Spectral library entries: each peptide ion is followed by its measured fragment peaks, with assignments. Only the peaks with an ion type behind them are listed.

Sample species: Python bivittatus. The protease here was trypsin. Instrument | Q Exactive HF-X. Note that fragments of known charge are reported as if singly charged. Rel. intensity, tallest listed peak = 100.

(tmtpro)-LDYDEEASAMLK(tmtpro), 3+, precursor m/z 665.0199
136.076(11.6%) (imm(Y))
141.066(4.1%) (internal AS-18)
159.076(4.0%) (internal AS)
175.091(2.0%) (internal AM-28)
183.077(8.4%) (internal EA-18)
201.087(1.7%) (internal EA)
203.085(1.7%) (internal AM)
217.082(1.7%) (internal DE-28)
241.082(8.6%) (internal EE-18)
245.077(14.3%) (internal DE)
259.093(14.5%) (internal EE)
279.098(8.3%) (internal DY)
290.117(1.8%) (internal SAM)
305.215(7.8%) (cleaved tag)
356.109(4.7%) (internal DEE-18)
374.120(5.0%) (internal DEE)
390.304(1.9%) (a1)
394.125(3.5%) (internal DYD)
408.140(2.2%) (internal YDE)
418.299(16.6%) (b1)
451.320(88.5%) (y1)
533.326(40.4%) (b2)
564.404(66.6%) (y2)
668.391(2.8%) (a3)
695.444(34.3%) (y3)
696.389(42.2%) (b3)
766.482(11.2%) (y4)
793.405(3.1%) (b4-18)
811.416(94.8%) (b4)
853.515(8.8%) (y5)
912.468(4.8%) (a5)
922.448(1.6%) (b5-18)
924.549(2.7%) (y6)
940.459(100.0%) (b5)
1041.507(3.0%) (a6)
1051.490(7.1%) (b6-18)
1069.501(34.9%) (b6)
1140.539(7.8%) (b7)
1209.560(14.7%) (b8-18)
1227.570(4.9%) (b8)
1280.596(3.5%) (b9-18)
1298.606(2.6%) (b9)
Estimated confidence: confident, 99%

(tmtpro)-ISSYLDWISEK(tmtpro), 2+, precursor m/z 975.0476
136.076(5.8%) (imm(Y))
159.092(4.6%) (imm(W))
305.214(22.3%) (cleaved tag)
390.304(16.3%) (a1)
418.298(38.2%) (b1)
451.320(40.2%) (y1)
505.331(11.6%) (b2)
562.353(1.9%) (y2-18)
574.353(2.3%) (b3-18)
580.363(16.0%) (y2)
592.363(9.6%) (b3)
649.385(1.9%) (y3-18)
667.395(47.9%) (y3)
727.431(6.5%) (a4)
737.417(3.3%) (b4-18)
755.427(14.7%) (b4)
780.479(15.9%) (y4)
840.515(2.1%) (a5)
868.511(14.7%) (b5)
966.042(4.9%) (parent-18^2)
966.558(31.4%) (y5)
983.537(61.6%) (b6)
1081.586(13.6%) (y6)
1141.623(9.0%) (a7)
1169.616(23.2%) (b7)
1194.670(7.6%) (y7)
1254.708(2.4%) (a8)
1282.702(18.4%) (b8)
1357.737(5.1%) (y8)
1369.740(4.9%) (b9)
1444.765(4.3%) (y9)
1480.764(3.9%) (b10-18)
1498.780(4.6%) (b10)
1531.795(12.4%) (y10)
1949.088(100.0%) (parent)
Estimated confidence: confident, 99%

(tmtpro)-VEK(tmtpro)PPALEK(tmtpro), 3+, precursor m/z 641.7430
305.215(48.5%) (cleaved tag)
376.288(14.2%) (a1)
379.234(4.8%) (internal PPAL)
404.283(24.9%) (b1)
451.321(39.9%) (y1)
508.277(8.2%) (internal PPALE)
533.326(23.1%) (b2)
562.353(11.0%) (y2-18)
580.363(16.6%) (y2)
693.447(16.2%) (y3)
764.484(8.6%) (y4)
861.538(24.9%) (y5)
937.633(13.6%) (a3)
940.578(4.7%) (y6-18)
958.590(100.0%) (y6)
965.629(33.3%) (b3)
1062.680(5.4%) (b4)
1202.775(4.5%) (a6)
1230.770(8.9%) (b6)
1343.856(6.1%) (b7)
1390.892(5.5%) (y7)
1472.901(4.7%) (b8)
1519.937(4.7%) (y8)
Estimated confidence: confident, 99%